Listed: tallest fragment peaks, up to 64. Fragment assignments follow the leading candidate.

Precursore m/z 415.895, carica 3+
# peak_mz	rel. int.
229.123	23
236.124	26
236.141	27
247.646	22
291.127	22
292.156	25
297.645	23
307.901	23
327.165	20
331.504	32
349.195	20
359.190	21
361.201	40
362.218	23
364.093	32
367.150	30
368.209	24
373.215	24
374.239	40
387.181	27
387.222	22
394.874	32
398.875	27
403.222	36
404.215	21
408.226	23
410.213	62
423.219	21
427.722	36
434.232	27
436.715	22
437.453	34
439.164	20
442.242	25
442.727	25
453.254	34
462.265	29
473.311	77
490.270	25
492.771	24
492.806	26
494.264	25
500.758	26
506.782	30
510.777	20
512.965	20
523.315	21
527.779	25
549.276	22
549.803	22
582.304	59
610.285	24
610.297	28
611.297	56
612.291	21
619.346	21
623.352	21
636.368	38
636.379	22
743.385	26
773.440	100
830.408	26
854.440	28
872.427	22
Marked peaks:
327.165  b(3)-H2O
374.239  y(3)
387.181  b(6)²⁺
387.222  y(6)²⁺
410.213  prec-NH3³⁺
436.715  b(7)²⁺
442.727  y(7)-NH3²⁺
473.311  y(4)
500.758  b(8)²⁺
506.782  y(8)-NH3²⁺
549.803  y(9)-H2O²⁺
610.297  b(5)
619.346  y(5)-NH3
636.368  y(5)
773.440  y(6)
872.427  b(7)
Match: [Acetyl]-SSKQHYVKLN (prob. 0.98)
Elemental formula: C55H88N16O17
Monoisotopic mass: 1244.6513 Da
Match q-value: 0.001
Source protein: Aldo-keto reductase family 1, member C12 (Akr1c12, Q91X42)
Residues: 2-11
Protein's organism: Mus musculus
Order not fixed by the main ion series: S1-Q4, L9-N10

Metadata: In terms of species, the sample is from Mus musculus. Endogenous peptide extraction from mouse plasma (6 µL equivalent) and organs (400 µg equivalent); timsTOF HT LC-MS with DDA and DIA acquisition; some liver DDA runs compare precursor charge ranges 1-5 and 2-5. The sample: material: liver; extract: endogenous peptide extract. Protease digestion: not performed. MS used: timsTOF HT.